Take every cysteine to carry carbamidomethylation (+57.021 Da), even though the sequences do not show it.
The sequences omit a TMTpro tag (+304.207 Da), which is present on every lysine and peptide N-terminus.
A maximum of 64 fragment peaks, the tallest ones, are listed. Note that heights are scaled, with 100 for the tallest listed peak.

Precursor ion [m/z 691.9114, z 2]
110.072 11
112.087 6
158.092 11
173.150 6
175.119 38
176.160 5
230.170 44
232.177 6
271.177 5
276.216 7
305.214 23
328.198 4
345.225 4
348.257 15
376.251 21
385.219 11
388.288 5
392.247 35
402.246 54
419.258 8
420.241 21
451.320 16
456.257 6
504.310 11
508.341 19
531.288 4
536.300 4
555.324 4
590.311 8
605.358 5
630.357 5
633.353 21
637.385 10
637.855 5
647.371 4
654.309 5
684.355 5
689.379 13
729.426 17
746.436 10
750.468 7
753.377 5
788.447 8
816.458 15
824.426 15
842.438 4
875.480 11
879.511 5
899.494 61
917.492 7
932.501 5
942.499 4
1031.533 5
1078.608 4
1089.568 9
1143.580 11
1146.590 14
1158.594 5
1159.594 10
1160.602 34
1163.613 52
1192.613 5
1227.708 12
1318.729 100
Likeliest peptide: AQELEGK - 99%
Modifications: only the fixed ones; Calculated mass: 1381.8062 Da; Intensity explained: 19%; Backbone bonds with an ion: 6 of 6; Protein match: Apolipoprotein L2 (APOL2, Q9BQE5); Location: 314-320; Measured neutral mass: 1381.808 Da
Interpreted peaks: y1 +K 451.32 | y2 +G 508.34 | y3 +E 637.39 | y4 +L 750.47 | y5 +E 879.51 | b1 +A 376.25 | b2 +Q 504.31 | b3 +E 633.35 | b4 +L 746.44 | b5 +E 875.48 | b6 +G 932.50 | a1 348.26 | a3 605.36 | tag ion 305.21

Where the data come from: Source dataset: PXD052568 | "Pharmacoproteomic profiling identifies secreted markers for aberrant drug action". The sample was obtained from Homo sapiens. Conditions of this sample: strain: HepaRG. The protein sample was treated with trypsin for digestion.